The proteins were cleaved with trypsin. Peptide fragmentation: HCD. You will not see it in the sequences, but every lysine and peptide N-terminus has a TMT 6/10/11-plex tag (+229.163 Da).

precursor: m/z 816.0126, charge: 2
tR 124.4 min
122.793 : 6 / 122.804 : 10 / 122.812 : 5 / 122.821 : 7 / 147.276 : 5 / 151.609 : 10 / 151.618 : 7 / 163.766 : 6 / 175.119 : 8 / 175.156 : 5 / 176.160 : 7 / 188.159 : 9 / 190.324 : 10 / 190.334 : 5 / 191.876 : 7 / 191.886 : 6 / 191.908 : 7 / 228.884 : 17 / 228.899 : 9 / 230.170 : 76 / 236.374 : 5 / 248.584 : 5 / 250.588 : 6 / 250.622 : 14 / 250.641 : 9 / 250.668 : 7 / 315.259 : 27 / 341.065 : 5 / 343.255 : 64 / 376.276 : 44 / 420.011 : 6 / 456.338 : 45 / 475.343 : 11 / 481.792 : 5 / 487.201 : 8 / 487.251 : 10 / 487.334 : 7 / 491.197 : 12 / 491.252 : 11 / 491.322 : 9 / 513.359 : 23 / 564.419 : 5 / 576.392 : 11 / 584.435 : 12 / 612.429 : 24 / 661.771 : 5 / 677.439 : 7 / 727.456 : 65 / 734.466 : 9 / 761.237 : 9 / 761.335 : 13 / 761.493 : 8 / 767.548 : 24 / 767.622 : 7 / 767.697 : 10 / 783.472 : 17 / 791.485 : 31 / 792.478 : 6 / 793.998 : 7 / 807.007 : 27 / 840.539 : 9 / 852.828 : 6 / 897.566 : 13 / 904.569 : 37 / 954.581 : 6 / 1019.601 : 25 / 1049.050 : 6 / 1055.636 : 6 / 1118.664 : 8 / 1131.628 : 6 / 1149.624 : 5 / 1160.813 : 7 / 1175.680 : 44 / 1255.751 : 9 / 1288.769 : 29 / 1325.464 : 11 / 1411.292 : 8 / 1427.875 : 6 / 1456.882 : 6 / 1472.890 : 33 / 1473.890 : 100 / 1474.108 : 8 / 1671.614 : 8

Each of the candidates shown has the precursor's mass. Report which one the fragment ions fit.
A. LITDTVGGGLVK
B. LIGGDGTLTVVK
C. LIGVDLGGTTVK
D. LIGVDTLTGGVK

C. Compare the matched b and y ions: 7 for A, 9 for B, 21 for C and 13 for D.

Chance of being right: 99%
Peak annotations:
- whole tag, 230.170
- a1, 315.259
- b1, 343.255
- y1, 376.276
- b2, 456.338
- y2, 475.343
- b3, 513.359
- y3, 576.392
- a4, 584.435
- b4, 612.429
- y4, 677.439
- b5, 727.456
- y5, 734.466
- y6, 791.485
- precursor-H2O++, 807.007
- b6, 840.539
- b7, 897.566
- y7, 904.569
- b8, 954.581
- y8, 1019.601
- b9, 1055.636
- y9, 1118.664
- y10, 1175.680
- b11, 1255.751
- y11, 1288.769